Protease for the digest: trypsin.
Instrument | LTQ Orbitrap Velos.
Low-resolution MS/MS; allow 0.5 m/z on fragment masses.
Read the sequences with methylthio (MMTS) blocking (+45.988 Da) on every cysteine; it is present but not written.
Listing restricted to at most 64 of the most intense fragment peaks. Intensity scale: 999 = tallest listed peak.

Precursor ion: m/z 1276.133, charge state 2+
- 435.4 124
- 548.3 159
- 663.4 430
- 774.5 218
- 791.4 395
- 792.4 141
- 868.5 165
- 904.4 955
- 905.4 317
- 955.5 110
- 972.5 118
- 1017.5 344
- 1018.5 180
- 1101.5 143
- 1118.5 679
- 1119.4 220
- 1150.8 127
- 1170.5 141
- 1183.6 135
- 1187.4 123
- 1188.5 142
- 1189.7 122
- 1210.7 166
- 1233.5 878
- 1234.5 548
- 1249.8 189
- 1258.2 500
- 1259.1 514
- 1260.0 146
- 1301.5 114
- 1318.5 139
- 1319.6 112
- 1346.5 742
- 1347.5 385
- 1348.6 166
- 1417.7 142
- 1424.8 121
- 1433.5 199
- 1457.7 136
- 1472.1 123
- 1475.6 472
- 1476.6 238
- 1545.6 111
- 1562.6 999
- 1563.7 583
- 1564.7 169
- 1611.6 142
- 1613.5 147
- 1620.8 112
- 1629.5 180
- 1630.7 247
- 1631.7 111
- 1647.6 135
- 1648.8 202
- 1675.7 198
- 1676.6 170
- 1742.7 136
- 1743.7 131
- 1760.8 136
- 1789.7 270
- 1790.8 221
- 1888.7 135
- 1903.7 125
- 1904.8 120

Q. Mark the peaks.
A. y5 at 548.3; y6 at 663.4; y7 at 791.4; y8 at 904.4; y9 at 1017.5; y10 at 1118.5; y11 at 1233.5; y12 at 1346.5; y13 at 1475.6; y14 at 1562.6; y15 at 1675.7; y16 at 1789.7; y17 at 1903.7; y22(2+) at 1210.7; b12 at 1318.5; b13 at 1433.5; b15 at 1647.6; b16 at 1760.8; b17 at 1888.7; y10-NH3 at 1101.5; y13-H2O at 1457.7; y14-NH3 at 1545.6; b9-NH3 at 972.5; b11-H2O at 1187.4; b11-NH3 at 1188.5; b12-NH3 at 1301.5; b15-H2O at 1629.5; b15-NH3 at 1630.7; b16-H2O at 1742.7; y7+i at 792.4; y8+i at 905.4; y9+i at 1018.5; y10+i at 1119.4; b11-NH3+i at 1189.7; y11+i at 1234.5; b12+i at 1319.6; y12+i at 1347.5; y13+i at 1476.6; y14+i at 1563.7; b15-NH3+i at 1631.7; y15+i at 1676.6; y16+i at 1790.8; y17+i at 1904.8

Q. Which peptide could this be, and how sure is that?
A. {"MTTSLNNNLSELDTLLQDLSNSK": "99%"}

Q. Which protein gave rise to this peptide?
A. LIM zinc-binding domain-containing protein (BEMITA_LOCUS429, A0A9N9ZWE0), residues 1 to 23.